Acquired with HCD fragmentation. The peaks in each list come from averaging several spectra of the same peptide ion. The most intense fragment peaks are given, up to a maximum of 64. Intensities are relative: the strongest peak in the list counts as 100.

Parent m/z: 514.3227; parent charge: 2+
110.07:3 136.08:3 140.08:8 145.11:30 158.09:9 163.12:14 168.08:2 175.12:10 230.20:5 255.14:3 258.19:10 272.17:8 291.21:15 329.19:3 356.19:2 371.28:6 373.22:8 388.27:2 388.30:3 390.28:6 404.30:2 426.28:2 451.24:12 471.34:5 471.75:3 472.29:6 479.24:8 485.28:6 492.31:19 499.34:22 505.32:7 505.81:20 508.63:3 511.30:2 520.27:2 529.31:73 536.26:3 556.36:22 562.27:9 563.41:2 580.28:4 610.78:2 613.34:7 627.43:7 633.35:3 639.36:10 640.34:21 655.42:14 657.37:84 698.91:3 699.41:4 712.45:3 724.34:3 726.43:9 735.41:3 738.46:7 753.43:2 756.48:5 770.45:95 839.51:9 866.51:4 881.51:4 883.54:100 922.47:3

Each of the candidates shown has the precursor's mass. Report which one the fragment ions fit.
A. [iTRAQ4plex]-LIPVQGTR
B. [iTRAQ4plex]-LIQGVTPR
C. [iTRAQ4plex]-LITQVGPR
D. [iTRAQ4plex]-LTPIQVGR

Option B. Matched ions (b and y): 6 for A, 13 for B, 8 for C and 3 for D.

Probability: 99%
Fragment ions: 145.11 is whole tag | 158.09 is y1-NH3 | 175.12 is y1 | 230.20 is a1 | 255.14 is y2-NH3 | 258.19 is b1 | 272.17 is y2 | 356.19 is y3-NH3 | 371.28 is b2 | 373.22 is y3 | 471.34 is a3 | 472.29 is y4 | 499.34 is b3 | 505.32 is p-H2O++ | 505.81 is p-NH3++ | 511.30 is y5-H2O | 529.31 is y5 | 556.36 is b4 | 627.43 is a5 | 639.36 is y6-H2O | 640.34 is y6-NH3 | 655.42 is b5 | 657.37 is y6 | 738.46 is b6-H2O | 753.43 is y7-NH3 | 756.48 is b6 | 770.45 is y7